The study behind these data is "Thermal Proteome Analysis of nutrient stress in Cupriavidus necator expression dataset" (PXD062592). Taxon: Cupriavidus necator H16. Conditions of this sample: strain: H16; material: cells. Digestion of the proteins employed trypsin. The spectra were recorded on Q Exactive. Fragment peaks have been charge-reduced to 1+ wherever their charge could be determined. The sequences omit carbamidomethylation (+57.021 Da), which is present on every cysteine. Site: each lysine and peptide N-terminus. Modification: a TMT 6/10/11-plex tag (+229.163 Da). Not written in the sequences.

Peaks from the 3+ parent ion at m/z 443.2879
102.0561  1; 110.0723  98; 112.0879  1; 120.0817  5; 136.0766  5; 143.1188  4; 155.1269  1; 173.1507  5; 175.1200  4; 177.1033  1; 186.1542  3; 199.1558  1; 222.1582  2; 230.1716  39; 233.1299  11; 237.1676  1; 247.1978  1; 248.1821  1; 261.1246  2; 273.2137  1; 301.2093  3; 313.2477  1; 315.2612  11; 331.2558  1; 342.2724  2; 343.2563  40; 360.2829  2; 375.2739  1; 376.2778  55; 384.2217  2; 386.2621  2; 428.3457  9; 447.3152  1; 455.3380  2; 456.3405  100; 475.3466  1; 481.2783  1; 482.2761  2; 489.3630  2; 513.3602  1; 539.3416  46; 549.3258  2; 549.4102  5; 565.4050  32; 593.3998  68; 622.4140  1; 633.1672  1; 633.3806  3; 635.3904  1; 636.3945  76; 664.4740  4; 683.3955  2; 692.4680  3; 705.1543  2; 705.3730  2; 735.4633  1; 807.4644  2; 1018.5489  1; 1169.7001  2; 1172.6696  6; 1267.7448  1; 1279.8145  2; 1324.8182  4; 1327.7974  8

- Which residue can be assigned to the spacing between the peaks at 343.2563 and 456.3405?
  It works out to 113.0842, which fits leucine or isoleucine (L/I) (residue mass 113.0841).

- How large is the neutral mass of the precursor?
  Take the m/z, subtract 1.00728, multiply what remains by 3, and you get 1326.842 Da.

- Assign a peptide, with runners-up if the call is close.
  {"LLHVPYK": "85%"}

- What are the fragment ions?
  110.07 -> H immonium, 136.08 -> Y immonium, 230.17 -> whole tag, 233.13 -> internal PY-CO, 261.12 -> internal PY, 315.26 -> a(1), 343.26 -> b(1), 376.28 -> y(1), 386.26 -> b(5)-H2O^2+, 428.35 -> a(2), 456.34 -> b(2), 539.34 -> y(2), 565.41 -> a(3), 593.40 -> b(3), 636.39 -> y(3), 664.47 -> a(4), 692.47 -> b(4), 735.46 -> y(4)

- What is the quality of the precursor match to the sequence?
  Theory gives m/z 443.2883; the error is then -0.8 ppm.

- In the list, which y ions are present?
  y1, y2, y3 and y4.

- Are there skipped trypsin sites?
  The peptide contains none.

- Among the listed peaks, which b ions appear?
  b1, b2, b3 and b4.